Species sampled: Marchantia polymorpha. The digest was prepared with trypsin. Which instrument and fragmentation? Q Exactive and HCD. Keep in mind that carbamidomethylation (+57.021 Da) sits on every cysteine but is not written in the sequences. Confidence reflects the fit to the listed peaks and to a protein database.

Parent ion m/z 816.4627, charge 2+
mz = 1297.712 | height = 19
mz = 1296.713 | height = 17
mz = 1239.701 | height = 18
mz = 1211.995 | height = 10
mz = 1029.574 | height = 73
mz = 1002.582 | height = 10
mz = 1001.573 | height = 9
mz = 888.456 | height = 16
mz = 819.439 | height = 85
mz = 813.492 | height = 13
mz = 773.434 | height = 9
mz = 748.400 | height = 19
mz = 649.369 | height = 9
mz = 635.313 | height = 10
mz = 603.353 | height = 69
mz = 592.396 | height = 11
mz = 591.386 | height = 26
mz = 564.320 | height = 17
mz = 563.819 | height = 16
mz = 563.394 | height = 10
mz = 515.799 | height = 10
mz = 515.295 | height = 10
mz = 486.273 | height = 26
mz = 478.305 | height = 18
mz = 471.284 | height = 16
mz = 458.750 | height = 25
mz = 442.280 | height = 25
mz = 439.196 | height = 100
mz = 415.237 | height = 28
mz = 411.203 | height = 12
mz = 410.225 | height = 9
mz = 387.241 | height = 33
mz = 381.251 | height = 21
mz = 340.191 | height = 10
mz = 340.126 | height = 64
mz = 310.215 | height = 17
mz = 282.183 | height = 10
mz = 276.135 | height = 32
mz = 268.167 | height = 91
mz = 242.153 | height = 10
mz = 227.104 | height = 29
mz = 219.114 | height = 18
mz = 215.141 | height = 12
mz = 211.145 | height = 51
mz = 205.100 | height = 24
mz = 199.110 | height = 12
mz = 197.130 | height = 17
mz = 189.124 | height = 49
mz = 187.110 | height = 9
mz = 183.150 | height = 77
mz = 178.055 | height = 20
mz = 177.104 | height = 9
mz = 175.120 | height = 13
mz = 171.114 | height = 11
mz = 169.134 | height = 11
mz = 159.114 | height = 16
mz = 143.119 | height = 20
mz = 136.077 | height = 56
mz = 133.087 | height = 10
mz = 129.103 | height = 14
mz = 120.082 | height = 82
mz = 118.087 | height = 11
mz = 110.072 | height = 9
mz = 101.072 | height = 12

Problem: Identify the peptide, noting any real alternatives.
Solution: DSHVPVLAPLPIGFAV, 0.99

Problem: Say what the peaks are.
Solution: 110.072 (imm(H)), 118.087 (y1), 120.082 (imm(F)), 169.134 (int. VP-CO), 171.114 (y2-H2O), 177.104 (int. GF-CO), 183.150 (int. PL-CO), 189.124 (y2), 197.130 (int. VP), 205.100 (int. GF), 211.145 (int. PL), 219.114 (int. FA), 268.167 (int. PIG), 276.135 (int. GFA), 282.183 (int. LAP), 310.215 (int. PVL), 340.126 (b3), 381.251 (int. PVLA), 410.225 (b8++), 411.203 (a4), 415.237 (int. PIGF), 439.196 (b4), 458.750 (b9++), 478.305 (int. PVLAP), 486.273 (int. PIGFA), 515.295 (b10++), 515.799 (b10++ 13C), 563.819 (b11++), 564.320 (b11++ 13C), 591.386 (int. PVLAPL), 603.353 (y6), 635.313 (b6), 748.400 (b7), 813.492 (y8), 819.439 (b8), 1029.574 (b10), 1239.701 (b12)